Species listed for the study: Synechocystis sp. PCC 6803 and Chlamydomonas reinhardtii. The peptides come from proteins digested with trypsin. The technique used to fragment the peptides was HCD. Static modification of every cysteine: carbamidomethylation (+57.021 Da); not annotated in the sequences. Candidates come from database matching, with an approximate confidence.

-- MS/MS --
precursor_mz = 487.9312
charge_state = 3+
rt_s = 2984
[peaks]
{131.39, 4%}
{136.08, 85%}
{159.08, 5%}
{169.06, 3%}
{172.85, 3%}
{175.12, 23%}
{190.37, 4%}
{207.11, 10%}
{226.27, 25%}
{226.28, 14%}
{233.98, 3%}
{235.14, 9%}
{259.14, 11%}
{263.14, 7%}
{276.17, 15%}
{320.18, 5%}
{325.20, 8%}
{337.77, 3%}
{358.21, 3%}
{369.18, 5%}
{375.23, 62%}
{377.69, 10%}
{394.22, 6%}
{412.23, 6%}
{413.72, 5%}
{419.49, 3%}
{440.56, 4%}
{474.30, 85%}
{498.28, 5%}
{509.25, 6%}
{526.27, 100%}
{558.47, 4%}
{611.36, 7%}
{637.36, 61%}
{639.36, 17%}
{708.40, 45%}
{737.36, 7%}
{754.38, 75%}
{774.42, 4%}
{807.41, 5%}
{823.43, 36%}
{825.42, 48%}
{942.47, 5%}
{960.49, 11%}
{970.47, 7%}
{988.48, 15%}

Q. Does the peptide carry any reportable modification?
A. None to report.

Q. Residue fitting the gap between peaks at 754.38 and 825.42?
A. gap=71.04; residue=alanine (A); residue mass=71.04

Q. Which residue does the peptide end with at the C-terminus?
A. Arginine, R.

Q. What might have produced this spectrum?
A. RPASNLDAYVVTR - 0.99

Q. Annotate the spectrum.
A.
mz,ion
136.08,imm. Y
159.08,internal AS
175.12,y1
235.14,internal YV-28
259.14,y2-17
263.14,internal YV
276.17,y2
320.18,b6^2+
325.20,b3
358.21,y3-17
369.18,b7-17^2+
375.23,y3
377.69,b7^2+
394.22,b4-18
412.23,b4
474.30,y4
498.28,a5
509.25,b5-17
526.27,b5
611.36,a6
637.36,y5
639.36,b6
708.40,y6
737.36,b7-17
754.38,b7
807.41,b8-18
823.43,y7
825.42,b8
960.49,a9
970.47,b9-18
988.48,b9

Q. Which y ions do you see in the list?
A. y1, y2, y3, y4, y5, y6 and y7.

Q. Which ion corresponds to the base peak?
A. m/z 526.27 is assigned as b5, that is, the first 5 residues (RPASN), charge 1+.

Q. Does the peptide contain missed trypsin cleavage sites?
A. Missed cleavages: none.